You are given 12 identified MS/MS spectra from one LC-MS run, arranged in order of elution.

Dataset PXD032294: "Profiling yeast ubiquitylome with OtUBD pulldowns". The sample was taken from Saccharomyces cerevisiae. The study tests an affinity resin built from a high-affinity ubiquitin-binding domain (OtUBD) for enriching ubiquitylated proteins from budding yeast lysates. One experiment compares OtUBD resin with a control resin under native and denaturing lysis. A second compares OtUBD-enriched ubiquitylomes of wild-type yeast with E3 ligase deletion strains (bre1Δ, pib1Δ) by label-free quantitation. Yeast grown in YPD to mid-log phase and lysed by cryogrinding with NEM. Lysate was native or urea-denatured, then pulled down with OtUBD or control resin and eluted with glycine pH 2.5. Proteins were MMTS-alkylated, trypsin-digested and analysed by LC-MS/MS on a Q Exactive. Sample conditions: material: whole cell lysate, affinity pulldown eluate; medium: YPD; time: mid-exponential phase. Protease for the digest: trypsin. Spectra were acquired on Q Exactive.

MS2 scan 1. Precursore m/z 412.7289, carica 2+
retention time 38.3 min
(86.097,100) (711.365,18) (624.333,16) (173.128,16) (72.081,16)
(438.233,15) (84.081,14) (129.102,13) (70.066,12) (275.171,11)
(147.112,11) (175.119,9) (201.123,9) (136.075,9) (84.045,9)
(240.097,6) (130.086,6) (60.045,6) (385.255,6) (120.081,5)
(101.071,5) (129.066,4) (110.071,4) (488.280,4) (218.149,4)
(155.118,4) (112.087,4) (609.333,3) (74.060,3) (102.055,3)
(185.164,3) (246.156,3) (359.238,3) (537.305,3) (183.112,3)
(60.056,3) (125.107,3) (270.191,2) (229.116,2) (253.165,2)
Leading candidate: LSSVYGAK
Estimated confidence: high, 99%
PTMs: none
Molecular formula: C37H61N9O12
Theoretical neutral mass: 823.4440 Da
Intensity explained: 75%
Precursor neutral mass: 823.443 Da
Identified fragments: 86.097 is imm(L/I); 711.365 is y7; 624.333 is y6; 173.128 is a2; 72.081 is imm(V); 438.233 is y4; 84.081 is imm(K-NH3); 129.102 is y1-H2O; 275.171 is y3; 147.112 is y1; 201.123 is b2; 136.075 is imm(Y); 130.086 is y1-NH3; 60.045 is imm(S); 101.071 is internal GA-CO; 129.066 is internal GA; 218.149 is y2; 537.305 is y5; 183.112 is b2-H2O

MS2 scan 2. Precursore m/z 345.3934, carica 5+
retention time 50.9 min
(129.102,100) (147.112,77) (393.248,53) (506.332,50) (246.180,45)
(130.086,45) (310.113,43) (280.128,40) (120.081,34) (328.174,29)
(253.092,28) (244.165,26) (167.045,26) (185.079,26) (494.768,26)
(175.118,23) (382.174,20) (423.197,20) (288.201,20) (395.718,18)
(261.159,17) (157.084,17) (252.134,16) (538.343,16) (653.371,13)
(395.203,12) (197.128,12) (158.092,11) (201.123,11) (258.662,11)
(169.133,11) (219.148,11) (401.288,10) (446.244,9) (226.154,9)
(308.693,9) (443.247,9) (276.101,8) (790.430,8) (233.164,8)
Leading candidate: DHGLLAKPTHDHIIR
Estimated confidence: high, 99%
PTMs: none
Molecular formula: C76H123N25O21
Theoretical neutral mass: 1721.9325 Da
Intensity explained: 26%
Precursor neutral mass: 1721.931 Da
Identified fragments: 310.113 is b3; 253.092 is b2; 494.768 is y8 2+; 175.118 is y1; 423.197 is b4; 288.201 is y2; 395.718 is y6 2+; 538.343 is y4; 653.371 is y5; 395.203 is a4; 158.092 is y1-NH3; 401.288 is y3; 446.244 is y7 2+; 790.430 is y6

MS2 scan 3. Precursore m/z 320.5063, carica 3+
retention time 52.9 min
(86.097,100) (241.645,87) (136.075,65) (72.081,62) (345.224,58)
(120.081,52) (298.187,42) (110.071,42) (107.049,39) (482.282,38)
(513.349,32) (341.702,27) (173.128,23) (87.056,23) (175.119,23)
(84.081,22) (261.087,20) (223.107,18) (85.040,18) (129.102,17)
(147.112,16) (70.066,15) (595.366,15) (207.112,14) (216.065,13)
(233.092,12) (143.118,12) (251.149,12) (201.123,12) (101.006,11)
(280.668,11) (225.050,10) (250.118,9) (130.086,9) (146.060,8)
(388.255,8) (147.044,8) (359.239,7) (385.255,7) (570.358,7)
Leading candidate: NYSLHGLR
Estimated confidence: high, 99%
PTMs: none
Molecular formula: C42H66N14O12
Theoretical neutral mass: 958.4985 Da
Intensity explained: 58%
Precursor neutral mass: 958.497 Da
Identified fragments: 86.097 is imm(L/I); 241.645 is y4 2+; 136.075 is imm(Y); 345.224 is y3; 298.187 is y5 2+; 110.071 is imm(H); 482.282 is y4; 341.702 is y6 2+; 173.128 is internal SL-CO; 87.056 is a1; 175.119 is y1; 261.087 is b2-NH3; 595.366 is y5; 251.149 is internal LH; 201.123 is internal SL; 250.118 is a2

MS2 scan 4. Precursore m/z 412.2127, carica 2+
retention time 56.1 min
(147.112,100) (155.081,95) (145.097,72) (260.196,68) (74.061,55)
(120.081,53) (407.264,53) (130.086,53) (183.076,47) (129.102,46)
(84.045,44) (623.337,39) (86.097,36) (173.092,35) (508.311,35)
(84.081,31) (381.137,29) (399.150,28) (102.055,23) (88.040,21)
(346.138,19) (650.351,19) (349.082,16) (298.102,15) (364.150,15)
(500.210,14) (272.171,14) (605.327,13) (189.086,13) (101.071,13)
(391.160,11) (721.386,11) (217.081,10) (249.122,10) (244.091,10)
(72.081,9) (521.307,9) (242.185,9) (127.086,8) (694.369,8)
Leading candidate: EADTFLK
Estimated confidence: high, 99%
PTMs: none
Molecular formula: C37H58N8O13
Theoretical neutral mass: 822.4123 Da
Intensity explained: 73%
Precursor neutral mass: 822.411 Da
Identified fragments: 147.112 is y1; 260.196 is y2; 74.061 is imm(T); 120.081 is imm(F); 407.264 is y3; 130.086 is y1-NH3; 183.076 is b2-H2O; 129.102 is y1-H2O; 84.045 is imm(E-H2O); 623.337 is y5; 86.097 is imm(L/I); 173.092 is a2; 508.311 is y4; 84.081 is imm(K-NH3); 399.150 is b4-H2O; 102.055 is a1; 88.040 is imm(D); 346.138 is internal DTF-H2O; 298.102 is b3-H2O; 364.150 is internal DTF; 605.327 is y5-H2O; 189.086 is internal DT-CO; 217.081 is internal DT; 249.122 is internal TF; 242.185 is y2-H2O; 694.369 is y6

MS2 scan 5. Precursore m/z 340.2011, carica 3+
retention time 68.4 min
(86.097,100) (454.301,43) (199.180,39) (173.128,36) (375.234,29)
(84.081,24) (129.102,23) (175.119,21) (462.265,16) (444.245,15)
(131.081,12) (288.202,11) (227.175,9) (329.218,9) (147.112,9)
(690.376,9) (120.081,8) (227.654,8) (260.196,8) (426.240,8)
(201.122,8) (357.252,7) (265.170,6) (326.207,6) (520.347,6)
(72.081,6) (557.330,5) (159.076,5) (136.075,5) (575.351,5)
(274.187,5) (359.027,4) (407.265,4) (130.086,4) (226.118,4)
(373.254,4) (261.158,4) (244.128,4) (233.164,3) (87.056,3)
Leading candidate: SLKDLSSLR
Estimated confidence: high, 99%
PTMs: none
Molecular formula: C43H79N13O15
Theoretical neutral mass: 1017.5819 Da
Intensity explained: 54%
Precursor neutral mass: 1017.581 Da
Identified fragments: 86.097 is imm(L/I); 173.128 is a2; 375.234 is y3; 84.081 is imm(K-NH3); 175.119 is y1; 462.265 is y4; 444.245 is b4; 288.202 is y2; 329.218 is b3; 690.376 is y6; 201.122 is b2; 557.330 is b5; 575.351 is y5; 244.128 is internal KD

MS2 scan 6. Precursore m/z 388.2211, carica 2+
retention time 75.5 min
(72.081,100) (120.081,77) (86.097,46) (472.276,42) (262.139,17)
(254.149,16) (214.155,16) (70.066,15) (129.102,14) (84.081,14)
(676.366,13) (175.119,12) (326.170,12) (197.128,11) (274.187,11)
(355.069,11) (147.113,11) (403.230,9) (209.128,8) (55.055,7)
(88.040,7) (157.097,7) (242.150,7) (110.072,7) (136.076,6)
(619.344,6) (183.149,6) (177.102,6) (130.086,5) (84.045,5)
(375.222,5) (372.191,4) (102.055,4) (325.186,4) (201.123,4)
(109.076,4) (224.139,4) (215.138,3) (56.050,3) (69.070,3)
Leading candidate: VGFPLDK
Estimated confidence: high, 99%
PTMs: none
Molecular formula: C37H58N8O10
Theoretical neutral mass: 774.4276 Da
Intensity explained: 70%
Precursor neutral mass: 774.428 Da
Identified fragments: 72.081 is imm(V); 120.081 is imm(F); 86.097 is imm(L/I); 472.276 is y4; 262.139 is y2; 70.066 is imm(P); 129.102 is a2; 84.081 is imm(K-NH3); 676.366 is y6; 326.170 is internal PLD; 147.113 is y1; 88.040 is imm(D); 157.097 is b2; 619.344 is y5; 130.086 is y1-NH3; 375.222 is y3

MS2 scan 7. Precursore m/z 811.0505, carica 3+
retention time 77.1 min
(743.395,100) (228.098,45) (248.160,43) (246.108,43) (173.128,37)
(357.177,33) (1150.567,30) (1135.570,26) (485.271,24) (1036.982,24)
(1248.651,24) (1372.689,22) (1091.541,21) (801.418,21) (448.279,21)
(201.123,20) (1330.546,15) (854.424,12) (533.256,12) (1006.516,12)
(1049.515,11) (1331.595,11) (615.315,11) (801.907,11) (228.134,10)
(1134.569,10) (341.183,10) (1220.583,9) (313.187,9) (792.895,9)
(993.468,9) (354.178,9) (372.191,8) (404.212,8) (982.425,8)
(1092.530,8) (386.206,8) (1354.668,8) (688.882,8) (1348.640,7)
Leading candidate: SASISGISDHQQEGYQPLEQEK
Estimated confidence: fairly high, 90%
PTMs: none
Molecular formula: C102H159N29O40
Theoretical neutral mass: 2430.1299 Da
Intensity explained: 48%
Precursor neutral mass: 2430.130 Da
Identified fragments: 743.395 is y6; 228.098 is b3-H2O; 246.108 is b3; 173.128 is internal SI-CO; 1036.982 is y18 2+; 1091.541 is y9; 201.123 is internal SI; 854.424 is y7-NH3; 533.256 is y4; 341.183 is b4-H2O; 1220.583 is y10; 993.468 is y17 2+; 404.212 is y3; 386.206 is y3-H2O; 1348.640 is y11

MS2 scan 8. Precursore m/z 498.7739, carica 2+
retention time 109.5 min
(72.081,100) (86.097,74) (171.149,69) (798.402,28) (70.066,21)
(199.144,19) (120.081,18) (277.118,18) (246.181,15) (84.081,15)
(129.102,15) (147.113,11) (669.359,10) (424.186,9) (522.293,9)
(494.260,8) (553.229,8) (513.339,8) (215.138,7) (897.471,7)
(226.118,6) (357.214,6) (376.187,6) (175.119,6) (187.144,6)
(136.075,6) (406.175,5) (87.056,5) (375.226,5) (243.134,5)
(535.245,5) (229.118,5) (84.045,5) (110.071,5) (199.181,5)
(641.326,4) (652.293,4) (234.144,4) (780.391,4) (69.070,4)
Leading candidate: VVEFFEVK
Estimated confidence: high, 99%
PTMs: none
Molecular formula: C49H73N9O13
Theoretical neutral mass: 995.5328 Da
Intensity explained: 68%
Precursor neutral mass: 995.533 Da
Identified fragments: 72.081 is imm(V); 171.149 is a2; 798.402 is y6; 199.144 is b2; 120.081 is imm(F); 277.118 is internal EF; 246.181 is y2; 84.081 is imm(K-NH3); 129.102 is y1-H2O; 147.113 is y1; 669.359 is y5; 424.186 is internal EFF; 522.293 is y4; 553.229 is internal EFFE; 897.471 is y7; 357.214 is y3-H2O; 376.187 is internal VEF; 406.175 is internal EFF-H2O; 375.226 is y3; 229.118 is internal VE; 84.045 is imm(E-H2O); 780.391 is y6-H2O

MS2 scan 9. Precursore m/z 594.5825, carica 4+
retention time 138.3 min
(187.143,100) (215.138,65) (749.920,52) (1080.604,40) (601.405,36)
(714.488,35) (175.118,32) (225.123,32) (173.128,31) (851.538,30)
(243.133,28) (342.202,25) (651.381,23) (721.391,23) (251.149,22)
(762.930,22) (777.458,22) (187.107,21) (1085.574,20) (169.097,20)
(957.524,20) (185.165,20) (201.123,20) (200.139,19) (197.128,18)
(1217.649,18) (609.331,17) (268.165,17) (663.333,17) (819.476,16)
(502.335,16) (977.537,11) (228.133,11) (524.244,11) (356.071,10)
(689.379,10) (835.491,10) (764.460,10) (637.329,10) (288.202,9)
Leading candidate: LTVTDAHLVEGM[Oxidation]QLHLVLTLR
Estimated confidence: fairly high, 90%
PTMs: oxidation on M12
Molecular formula: C105H179N29O31S
Theoretical neutral mass: 2374.3043 Da
Intensity explained: 42%
Precursor neutral mass: 2374.301 Da
Identified fragments: 187.143 is a2; 215.138 is b2; 601.405 is y5; 714.488 is y6; 175.118 is y1; 851.538 is y7; 342.202 is internal LVE; 762.930 is y13 2+; 197.128 is b2-H2O; 819.476 is y14 2+; 502.335 is y4; 288.202 is y2

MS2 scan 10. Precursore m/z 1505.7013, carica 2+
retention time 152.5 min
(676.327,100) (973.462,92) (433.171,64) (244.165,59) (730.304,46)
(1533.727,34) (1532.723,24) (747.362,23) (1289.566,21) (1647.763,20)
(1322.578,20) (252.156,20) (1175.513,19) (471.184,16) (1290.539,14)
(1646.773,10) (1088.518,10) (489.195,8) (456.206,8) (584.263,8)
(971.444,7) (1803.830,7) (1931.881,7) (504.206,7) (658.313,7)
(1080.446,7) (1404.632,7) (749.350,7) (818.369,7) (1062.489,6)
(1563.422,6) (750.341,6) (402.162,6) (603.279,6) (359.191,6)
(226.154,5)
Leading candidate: SDAQSIFSSGVEGVNPIFSDPEAPGYDPK
Estimated confidence: fairly high, 90%
PTMs: none
Molecular formula: C133H196N32O48
Theoretical neutral mass: 3009.3880 Da
Intensity explained: 73%
Precursor neutral mass: 3009.388 Da
Identified fragments: 676.327 is y6; 973.462 is y9; 433.171 is internal PGYD; 244.165 is y2; 1533.727 is y14 13C; 1532.723 is y14; 747.362 is y7; 1322.578 is y12; 1175.513 is y11; 471.184 is b5-H2O; 1646.773 is y15; 489.195 is b5; 584.263 is b6-H2O; 1931.881 is y18; 658.313 is y6-H2O; 749.350 is b7; 818.369 is b8-H2O; 1062.489 is b11-NH3; 402.162 is b4; 359.191 is y3; 226.154 is y2-H2O

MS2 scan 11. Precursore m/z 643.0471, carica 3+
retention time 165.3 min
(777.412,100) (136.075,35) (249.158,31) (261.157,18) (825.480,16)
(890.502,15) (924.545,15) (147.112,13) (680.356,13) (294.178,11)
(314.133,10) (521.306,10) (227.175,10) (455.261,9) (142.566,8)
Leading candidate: VGINAVLSAVILPSEVAFK
Estimated confidence: fairly high, 90%
PTMs: none
Molecular formula: C90H151N21O25
Theoretical neutral mass: 1926.1190 Da
Intensity explained: 67%
Precursor neutral mass: 1926.119 Da
Identified fragments: 777.412 is y7; 825.480 is b9; 890.502 is y8; 924.545 is b10; 147.112 is y1; 680.356 is y6; 294.178 is y2; 314.133 is internal PSE; 227.175 is internal IL; 455.261 is b5

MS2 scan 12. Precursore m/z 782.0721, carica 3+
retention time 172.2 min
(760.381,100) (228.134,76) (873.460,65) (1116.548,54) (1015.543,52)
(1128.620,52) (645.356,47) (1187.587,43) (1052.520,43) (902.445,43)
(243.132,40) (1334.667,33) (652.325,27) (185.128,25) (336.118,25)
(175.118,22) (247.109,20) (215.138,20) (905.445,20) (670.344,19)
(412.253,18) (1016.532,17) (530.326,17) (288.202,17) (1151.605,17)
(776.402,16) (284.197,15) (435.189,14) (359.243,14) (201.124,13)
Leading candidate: ELIENAIQVFADQIDDIELR
Estimated confidence: high, 99%
PTMs: none
Molecular formula: C103H166N26O36
Theoretical neutral mass: 2343.1958 Da
Intensity explained: 65%
Precursor neutral mass: 2343.194 Da
Identified fragments: 760.381 is y6; 228.134 is internal QV; 873.460 is y7; 1116.548 is y9; 645.356 is y5; 1187.587 is y10; 243.132 is b2; 1334.667 is y11; 652.325 is b6-H2O; 185.128 is internal AI; 175.118 is y1; 215.138 is a2; 670.344 is b6; 412.253 is internal AIQV; 530.326 is y4; 288.202 is y2; 776.402 is p-NH3 3+